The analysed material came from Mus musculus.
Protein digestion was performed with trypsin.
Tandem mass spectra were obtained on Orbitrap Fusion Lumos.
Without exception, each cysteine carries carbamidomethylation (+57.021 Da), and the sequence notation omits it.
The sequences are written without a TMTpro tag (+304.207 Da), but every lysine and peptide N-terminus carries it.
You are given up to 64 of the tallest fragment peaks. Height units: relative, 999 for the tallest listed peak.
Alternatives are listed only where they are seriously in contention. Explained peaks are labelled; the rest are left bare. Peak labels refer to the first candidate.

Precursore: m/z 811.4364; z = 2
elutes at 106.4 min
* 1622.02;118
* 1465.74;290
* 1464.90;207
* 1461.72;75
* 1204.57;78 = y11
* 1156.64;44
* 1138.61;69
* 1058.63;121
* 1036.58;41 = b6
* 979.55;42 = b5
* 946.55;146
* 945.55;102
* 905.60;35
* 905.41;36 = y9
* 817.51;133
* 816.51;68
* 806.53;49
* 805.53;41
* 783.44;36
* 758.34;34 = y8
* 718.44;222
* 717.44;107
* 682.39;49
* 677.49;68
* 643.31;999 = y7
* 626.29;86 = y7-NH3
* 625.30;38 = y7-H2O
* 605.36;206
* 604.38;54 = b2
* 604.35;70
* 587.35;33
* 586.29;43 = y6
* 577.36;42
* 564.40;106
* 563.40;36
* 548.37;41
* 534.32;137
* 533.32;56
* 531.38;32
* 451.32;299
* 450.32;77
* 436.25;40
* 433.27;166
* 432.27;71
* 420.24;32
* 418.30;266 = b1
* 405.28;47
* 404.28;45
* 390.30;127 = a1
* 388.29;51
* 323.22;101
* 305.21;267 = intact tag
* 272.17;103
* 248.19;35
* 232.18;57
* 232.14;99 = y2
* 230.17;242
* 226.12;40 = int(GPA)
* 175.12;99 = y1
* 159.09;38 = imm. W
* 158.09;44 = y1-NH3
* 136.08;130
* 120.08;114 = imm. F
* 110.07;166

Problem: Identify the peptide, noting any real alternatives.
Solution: {"IWIFDGPAGEGR": "99%"}
Probable co-eluting peptide: QTALVELLK, charge 2, m/z 812.02; its peaks: y1 451.32, b2 534.32, y2 564.40, b3 605.36, y3 677.49, b4 718.44, y4 806.53, b5 817.51, y5 905.60, b6 946.55